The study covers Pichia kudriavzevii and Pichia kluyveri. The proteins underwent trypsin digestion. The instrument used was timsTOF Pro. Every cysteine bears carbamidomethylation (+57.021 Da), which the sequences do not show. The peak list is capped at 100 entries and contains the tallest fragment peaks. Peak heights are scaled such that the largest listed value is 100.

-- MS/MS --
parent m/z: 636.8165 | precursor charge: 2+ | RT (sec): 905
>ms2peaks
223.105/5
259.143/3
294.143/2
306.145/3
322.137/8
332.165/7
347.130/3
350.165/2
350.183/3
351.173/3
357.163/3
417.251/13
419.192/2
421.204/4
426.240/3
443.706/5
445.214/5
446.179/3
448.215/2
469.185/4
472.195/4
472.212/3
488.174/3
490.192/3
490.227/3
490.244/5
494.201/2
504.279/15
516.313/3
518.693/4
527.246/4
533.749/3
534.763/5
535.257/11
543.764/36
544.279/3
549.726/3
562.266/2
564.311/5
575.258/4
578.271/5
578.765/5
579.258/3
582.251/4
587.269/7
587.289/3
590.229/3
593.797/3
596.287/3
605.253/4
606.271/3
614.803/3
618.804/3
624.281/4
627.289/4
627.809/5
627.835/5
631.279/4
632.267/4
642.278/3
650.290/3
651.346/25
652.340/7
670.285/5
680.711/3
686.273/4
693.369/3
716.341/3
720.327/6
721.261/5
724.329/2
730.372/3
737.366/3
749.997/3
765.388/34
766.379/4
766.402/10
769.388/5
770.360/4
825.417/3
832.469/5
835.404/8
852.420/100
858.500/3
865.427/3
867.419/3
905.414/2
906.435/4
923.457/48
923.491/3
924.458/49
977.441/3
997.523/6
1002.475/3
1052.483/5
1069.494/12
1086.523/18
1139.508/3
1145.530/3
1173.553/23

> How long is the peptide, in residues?
Number of residues: 12.

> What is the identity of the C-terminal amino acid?
That is lysine (K).

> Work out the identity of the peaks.
y5 = 504.28, y6 = 651.35, y7 = 765.39, y8 = 852.42, y9 = 923.46, y10 = 1086.52, y10 2+ = 543.76, y11 = 1173.55, b4 = 421.20, b10 = 1069.49, y9-NH3 = 906.44, y10-H2O 2+ = 534.76, y11-H2O 2+ = 578.27, y11-NH3 2+ = 578.77, b5-H2O = 490.23, b6-NH3 = 605.25, parent-H2O 2+ = 627.81, internal-SYA = 322.14, y9 13C = 924.46

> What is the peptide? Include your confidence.
VSYASNFSNVGK
Reliability: confident, 99%

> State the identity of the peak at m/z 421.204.
What appears at m/z 421.204 is b4, namely the first 4 residues (VSYA), charge 1+.